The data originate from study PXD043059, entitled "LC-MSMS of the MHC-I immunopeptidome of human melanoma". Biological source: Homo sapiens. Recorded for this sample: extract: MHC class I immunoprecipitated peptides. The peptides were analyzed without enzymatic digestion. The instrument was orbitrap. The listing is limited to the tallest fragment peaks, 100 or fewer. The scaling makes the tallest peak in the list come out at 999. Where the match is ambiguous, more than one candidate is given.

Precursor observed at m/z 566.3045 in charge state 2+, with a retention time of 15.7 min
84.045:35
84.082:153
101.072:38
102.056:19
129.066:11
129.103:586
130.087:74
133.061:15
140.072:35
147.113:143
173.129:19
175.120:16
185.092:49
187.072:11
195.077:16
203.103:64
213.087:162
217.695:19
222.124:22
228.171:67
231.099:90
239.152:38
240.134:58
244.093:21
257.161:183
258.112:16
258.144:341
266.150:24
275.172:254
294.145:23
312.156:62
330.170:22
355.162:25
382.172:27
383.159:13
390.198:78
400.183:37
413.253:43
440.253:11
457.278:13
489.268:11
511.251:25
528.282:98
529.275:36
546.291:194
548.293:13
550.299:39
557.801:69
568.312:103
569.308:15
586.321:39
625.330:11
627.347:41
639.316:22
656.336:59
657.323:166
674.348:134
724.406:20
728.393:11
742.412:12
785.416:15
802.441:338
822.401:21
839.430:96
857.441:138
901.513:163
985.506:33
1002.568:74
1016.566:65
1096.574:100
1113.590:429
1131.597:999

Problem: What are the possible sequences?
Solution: ETVKQGVDQK
How sure: high

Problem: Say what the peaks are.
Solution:
immonium E-H2O: 84.045
immonium K-NH3: 84.082
immonium Q: 101.072
a1: 102.056
y1-H2O: 129.103
y1-NH3: 130.087
y1: 147.113
a2: 203.103
b2-H2O: 213.087
VK internal: 228.171
b2: 231.099
DQ internal: 244.093
y2-H2O: 257.161
y2-NH3: 258.144
y2: 275.172
b3-H2O: 312.156
b3: 330.170
y3: 390.198
QGVD internal: 400.183
VKQG internal: 413.253
b4-H2O: 440.253
TVKQ internal: 457.278
y4: 489.268
y5-H2O: 528.282
y5: 546.291
b5-H2O: 568.312
b5: 586.321
b6-H2O: 625.330
y6-H2O: 656.336
y6-NH3: 657.323
y6: 674.348
b7-H2O: 724.406
b7: 742.412
y7-NH3: 785.416
y7: 802.441
b8-H2O: 839.430
b8: 857.441
y8: 901.513
b9: 985.506
y9: 1002.568
precursor: 1131.597

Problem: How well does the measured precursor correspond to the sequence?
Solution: We calculate m/z 566.3039, so the error is +1.1 ppm.

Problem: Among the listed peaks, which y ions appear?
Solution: y1, y2, y3, y4, y5, y6, y7, y8 and y9.

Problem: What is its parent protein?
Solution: Perilipin-3 (PLIN3, O60664), residues 280 to 289.